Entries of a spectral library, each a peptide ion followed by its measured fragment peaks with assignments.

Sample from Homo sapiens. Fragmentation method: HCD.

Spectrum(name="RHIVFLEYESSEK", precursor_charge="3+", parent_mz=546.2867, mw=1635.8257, x=[120.081, 129.103, 130.087, 136.076, 139.098, 147.114, 157.134, 169.134, 171.150, 175.091, 183.150, 197.130, 201.125, 204.130, 211.145, 215.140, 233.166, 239.667, 243.135, 247.109, 249.165, 253.665, 258.146, 261.160, 265.119, 272.174, 275.103, 276.157, 293.114, 294.168, 313.201, 327.199, 340.188, 363.188, 369.744, 379.258, 383.741, 404.148, 407.253, 432.209, 448.263, 450.221, 468.288, 478.326, 497.322, 506.322, 561.253, 579.265, 596.387, 625.395, 631.355, 653.391, 725.433, 738.480, 742.327, 766.474, 853.359, 867.525, 871.370, 895.516, 906.463, 935.568, 984.455, 1131.527], intensity=[54, 14, 5, 25, 4, 8, 4, 5, 6, 4, 7, 4, 4, 8, 5, 6, 17, 20, 10, 9, 7, 19, 7, 8, 8, 5, 5, 7, 9, 30, 8, 21, 4, 14, 6, 11, 5, 4, 47, 4, 6, 43, 7, 20, 38, 81, 10, 27, 8, 21, 4, 100, 11, 12, 65, 23, 20, 5, 62, 23, 5, 6, 26, 21], annotation=["imm(F)", "y1-H2O", "y1-NH3", "imm(Y)", "", "y1", "", "", "", "", "", "", "", "b3(2+)", "", "internal LE-CO", "internal FL-CO", "", "internal LE", "", "", "b4(2+)", "y2-H2O", "internal FL", "internal EY-CO", "", "internal EY-H2O", "y2", "internal EY", "b2", "", "b5(2+)", "", "y3", "", "a3", "b6(2+)", "", "b3", "y4-H2O", "b7(2+)", "y4", "", "a4", "", "b4", "y5-H2O", "y5", "", "a5", "", "b5", "", "a6", "y6", "b6", "y7-H2O", "a7", "y7", "b7", "", "", "y8", "y9"])
Confidence in the match: almost certain

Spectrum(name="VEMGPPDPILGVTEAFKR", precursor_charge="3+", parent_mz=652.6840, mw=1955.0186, x=[110.072, 120.081, 127.087, 129.103, 136.077, 147.113, 155.082, 175.120, 199.108, 201.124, 211.145, 213.088, 215.141, 227.104, 229.119, 239.096, 241.082, 243.135, 249.126, 255.020, 258.147, 269.162, 272.173, 277.118, 284.011, 286.122, 295.014, 297.031, 299.061, 305.992, 310.142, 313.026, 355.072, 359.031, 367.162, 376.211, 403.058, 406.156, 429.088, 454.978, 485.285, 496.988, 498.203, 513.960, 539.006, 549.113, 601.347, 615.869, 634.324, 721.906, 736.427, 751.414, 770.436, 770.934, 771.949, 798.946, 864.476, 864.966, 907.507, 948.555, 1020.591, 1230.730, 1345.761, 1442.807], intensity=[8, 15, 8, 6, 3, 5, 7, 6, 3, 58, 5, 3, 5, 3, 74, 4, 3, 4, 4, 8, 8, 4, 45, 4, 21, 5, 5, 4, 8, 4, 19, 20, 68, 6, 6, 6, 3, 4, 4, 6, 4, 6, 4, 26, 4, 4, 6, 27, 5, 28, 14, 18, 77, 100, 5, 37, 25, 21, 33, 16, 21, 35, 6, 15], annotation=["", "imm(F)", "internal GP-CO", "", "", "", "internal GP", "y1", "", "a2", "internal PI", "internal PD", "", "", "b2", "", "", "", "", "", "internal GVT", "", "", "", "", "internal MGP", "", "", "", "", "internal PPD", "", "", "", "internal GPPD", "y6(2+)", "", "", "", "", "", "", "", "", "", "", "", "y11(2+)", "", "y13(2+)", "", "y6", "y14(2+)", "y14(2+) 13C", "", "y15(2+)", "", "", "y8", "", "y9", "y11", "y12", "y13"])
Confidence in the match: almost certain

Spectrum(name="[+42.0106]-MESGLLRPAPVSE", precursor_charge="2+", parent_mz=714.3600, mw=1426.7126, x=[114.066, 116.070, 120.080, 126.091, 130.049, 141.017, 146.061, 148.059, 159.028, 166.085, 168.101, 169.132, 174.057, 178.052, 180.100, 182.080, 189.085, 197.127, 203.069, 210.024, 213.122, 217.081, 219.042, 235.089, 245.090, 281.111, 284.158, 287.137, 293.185, 303.101, 303.167, 320.132, 347.073, 362.030, 362.136, 393.147, 413.209, 423.112, 427.030, 429.141, 431.211, 432.220, 447.151, 464.179, 468.246, 523.104, 538.292, 583.253, 589.245, 590.237, 599.303, 696.299, 697.257, 704.272, 755.404, 829.413, 830.429, 868.486, 969.516, 997.509, 1038.598, 1125.624, 1165.639, 1193.634], intensity=[48, 31, 28, 27, 14, 32, 19, 29, 12, 14, 7, 24, 22, 25, 37, 6, 6, 22, 15, 15, 7, 8, 13, 70, 13, 39, 6, 7, 7, 13, 14, 8, 37, 8, 8, 21, 11, 65, 7, 24, 33, 6, 6, 20, 7, 28, 100, 62, 7, 12, 8, 19, 77, 7, 19, 30, 6, 21, 14, 23, 12, 20, 24, 17], annotation=["", "", "", "", "y1-H2O", "", "a1", "y1", "", "", "", "", "b1", "", "", "", "", "", "", "", "", "y2-H2O", "", "y2", "", "", "internal PVS", "", "", "b2", "", "", "", "", "a3", "", "y4-H2O", "", "", "b4-H2O", "y4", "", "b4", "", "", "", "", "", "", "", "y6", "", "", "", "y7", "b7", "", "y8", "a9", "b9", "y10", "y11", "a11", "b11"])
Confidence in the match: almost certain

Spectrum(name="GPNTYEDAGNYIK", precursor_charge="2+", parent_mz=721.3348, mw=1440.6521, x=[127.087, 127.440, 129.102, 130.086, 136.076, 142.757, 143.081, 147.113, 154.097, 155.081, 160.456, 169.132, 188.103, 195.938, 212.103, 216.099, 229.288, 241.130, 247.105, 248.119, 251.114, 252.097, 260.197, 269.124, 313.151, 325.149, 335.135, 342.176, 352.162, 353.143, 370.172, 406.175, 422.303, 423.260, 488.217, 498.205, 505.240, 515.227, 516.210, 521.197, 533.234, 536.191, 542.913, 578.272, 594.327, 650.247, 665.361, 684.313, 690.847, 703.818, 712.329, 712.826, 763.333, 780.389, 813.289, 891.413, 909.431, 922.404, 1072.491, 1165.463, 1173.535, 1270.560, 1287.586, 1396.942], intensity=[34, 2, 8, 7, 20, 2, 3, 18, 4, 29, 3, 3, 3, 3, 8, 4, 3, 3, 3, 3, 6, 3, 15, 15, 5, 9, 9, 8, 22, 4, 25, 4, 4, 14, 9, 5, 7, 15, 6, 6, 5, 4, 5, 7, 15, 6, 49, 7, 5, 19, 16, 25, 5, 50, 5, 8, 100, 5, 96, 6, 44, 8, 27, 6], annotation=["a2", "", "y1-H2O", "y1-NH3", "imm(Y)", "", "", "y1", "", "b2", "", "", "internal NT-CO", "", "internal PN", "internal NT", "", "a3", "", "", "b3-H2O", "b3-NH3", "y2", "b3", "internal PNT", "", "internal GNY", "a4", "b4-H2O", "b4-NH3", "b4", "internal AGNY", "", "y3", "", "", "a5", "b5-H2O", "b5-NH3", "", "b5", "", "", "y10-H2O(2+)", "y5", "", "y6", "y12-NH3(2+)", "", "", "p-H2O(2+)", "p-NH3(2+)", "", "y7", "", "y8-H2O", "y8", "", "y9", "", "y10", "y11-NH3", "y11", ""])
Confidence in the match: almost certain